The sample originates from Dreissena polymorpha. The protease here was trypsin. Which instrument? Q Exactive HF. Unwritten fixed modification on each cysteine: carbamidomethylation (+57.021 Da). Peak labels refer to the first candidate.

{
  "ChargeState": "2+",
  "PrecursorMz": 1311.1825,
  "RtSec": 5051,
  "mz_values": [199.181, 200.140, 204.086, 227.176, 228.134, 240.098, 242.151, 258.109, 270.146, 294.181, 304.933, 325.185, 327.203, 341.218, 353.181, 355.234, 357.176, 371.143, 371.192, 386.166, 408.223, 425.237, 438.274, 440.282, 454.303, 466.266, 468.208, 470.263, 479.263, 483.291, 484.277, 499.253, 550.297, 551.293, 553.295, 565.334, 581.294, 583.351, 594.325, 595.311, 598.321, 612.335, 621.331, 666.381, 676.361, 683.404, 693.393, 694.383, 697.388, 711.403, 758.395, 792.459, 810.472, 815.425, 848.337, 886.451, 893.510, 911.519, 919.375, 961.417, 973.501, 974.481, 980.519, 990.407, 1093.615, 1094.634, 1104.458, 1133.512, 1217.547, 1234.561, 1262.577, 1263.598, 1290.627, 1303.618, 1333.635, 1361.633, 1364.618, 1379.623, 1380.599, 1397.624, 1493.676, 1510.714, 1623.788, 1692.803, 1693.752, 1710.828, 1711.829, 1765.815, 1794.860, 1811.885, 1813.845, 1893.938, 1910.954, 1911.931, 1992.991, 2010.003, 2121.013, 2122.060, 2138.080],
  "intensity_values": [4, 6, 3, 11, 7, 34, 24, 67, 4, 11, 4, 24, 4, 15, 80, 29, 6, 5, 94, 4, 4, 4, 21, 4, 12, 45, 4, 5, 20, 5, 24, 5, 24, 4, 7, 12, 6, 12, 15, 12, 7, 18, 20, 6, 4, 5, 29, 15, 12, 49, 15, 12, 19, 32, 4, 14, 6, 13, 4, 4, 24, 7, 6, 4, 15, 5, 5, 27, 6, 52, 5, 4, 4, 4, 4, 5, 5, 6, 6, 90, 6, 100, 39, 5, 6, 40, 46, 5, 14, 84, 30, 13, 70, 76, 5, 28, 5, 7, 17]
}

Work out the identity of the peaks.
294.181 is y2, 408.223 is y3, 479.263 is y4, 550.297 is y5, 621.331 is y6, 758.395 is y7, 886.451 is y9, 1133.512 is y11, 1234.561 is y12, 1397.624 is y13, 1510.714 is y14, 1623.788 is y15, 1710.828 is y16, 1811.885 is y17, 1910.954 is y18, 2010.003 is y19, 2138.080 is y20, 258.109 is b2, 371.192 is b3, 484.277 is b4, 612.335 is b5, 711.403 is b6, 810.472 is b7, 911.519 is b8, 1217.547 is y12-NH3, 1379.623 is y13-H2O, 1380.599 is y13-NH3, 1493.676 is y14-NH3, 1692.803 is y16-H2O, 1794.860 is y17-NH3, 1992.991 is y19-NH3, 240.098 is b2-H2O, 353.181 is b3-H2O, 466.266 is b4-H2O, 594.325 is b5-H2O, 595.311 is b5-NH3, 693.393 is b6-H2O, 694.383 is b6-NH3, 792.459 is b7-H2O, 893.510 is b8-H2O, 1093.615 is b10-H2O, 683.404 is a6, 199.181 is int. LI-CO, 200.140 is int. QV-CO, 227.176 is int. LI, 228.134 is int. QV, 242.151 is int. QL, 327.203 is int. QVV, 341.218 is int. IQV, 355.234 is int. QLI, 454.303 is int. LIQV, 483.291 is int. QLIQ, 1711.829 is y16 iso1

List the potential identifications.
{"EQLIQVVTSIIYTCSAGHAAANFK": 0.90}

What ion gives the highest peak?
m/z 1510.714 is labelled y14, which refers to the last 14 residues (IYTCSAGHAAANFK), charge 1+.